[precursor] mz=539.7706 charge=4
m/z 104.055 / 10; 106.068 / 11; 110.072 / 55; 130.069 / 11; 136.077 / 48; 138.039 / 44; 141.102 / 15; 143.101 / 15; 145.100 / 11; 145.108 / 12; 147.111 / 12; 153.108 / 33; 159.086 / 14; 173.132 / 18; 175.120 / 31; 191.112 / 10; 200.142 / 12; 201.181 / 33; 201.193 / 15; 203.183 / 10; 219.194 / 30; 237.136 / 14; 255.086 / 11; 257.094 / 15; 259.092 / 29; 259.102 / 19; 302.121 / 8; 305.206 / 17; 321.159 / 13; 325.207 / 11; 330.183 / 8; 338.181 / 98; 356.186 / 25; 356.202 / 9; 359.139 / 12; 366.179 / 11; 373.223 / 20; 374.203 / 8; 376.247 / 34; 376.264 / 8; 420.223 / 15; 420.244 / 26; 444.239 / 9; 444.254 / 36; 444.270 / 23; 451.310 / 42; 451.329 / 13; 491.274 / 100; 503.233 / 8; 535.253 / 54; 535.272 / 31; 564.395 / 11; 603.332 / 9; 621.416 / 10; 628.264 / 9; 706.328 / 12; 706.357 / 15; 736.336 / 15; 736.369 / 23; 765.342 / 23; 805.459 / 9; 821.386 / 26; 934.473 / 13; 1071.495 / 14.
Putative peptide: [+304.2054]-ADMNIVHHLDFDAPTR - near certain
Monoisotopic mass: 2155.0787 Da
Mass error: -11.8 ppm
Backbone bonds with an ion: 9 of 15
Neutral mass: 2155.053 Da
Assignments:
mz,ion
104.055,Imm-M
110.072,Imm-H
175.120,y1
356.186,y3-NH3
366.179,int(HLD)
373.223,y3
376.247,b1
444.254,y4
491.274,b2
535.272,p-H2O 4+
706.357,y6
736.369,b4
821.386,y7
934.473,y8

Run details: Sampled organism(s): Arachis hypogaea. Sample details: run type: fraction series; material: shell; extract: high-pH reversed-phase peptide fraction; itraq channels: mixed treatment conditions. Proteins were proteolysed with trypsin. MS/MS acquired on TripleTOF 5600.